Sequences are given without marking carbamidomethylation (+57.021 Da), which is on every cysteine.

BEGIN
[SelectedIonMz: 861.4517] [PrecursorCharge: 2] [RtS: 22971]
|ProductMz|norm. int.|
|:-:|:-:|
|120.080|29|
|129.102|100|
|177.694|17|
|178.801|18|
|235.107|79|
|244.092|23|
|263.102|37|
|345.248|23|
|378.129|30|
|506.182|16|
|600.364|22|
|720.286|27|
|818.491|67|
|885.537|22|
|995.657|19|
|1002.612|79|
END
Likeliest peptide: DFDENVALTTASLKVV, probability 0.90
PTMs: none
Theoretical neutral mass: 1720.8883 Da
Intensity explained: 65%
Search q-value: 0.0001
Source protein: Caveolin (TRIADDRAFT_56887, B3RWV2)
Protein positions: 162-177
Precursor neutral mass: 1720.889 Da
Residues whose order the peaks leave open: D1-F2, E4-V6, A7-L8, T9-L13, K14-V16
Assignments:
  120.08 imm F
  235.11 a2
  244.09 int EN
  263.10 b2
  345.25 y3
  378.13 b3
  720.29 b6
  818.49 y8
  1002.61 y10

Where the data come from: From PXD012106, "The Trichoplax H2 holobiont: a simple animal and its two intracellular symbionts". The sample was prepared from Trichoplax sp. H2. The sample: material: whole animals. Cleaved with trypsin. Recorded with HCD fragmentation (instrument: Q Exactive).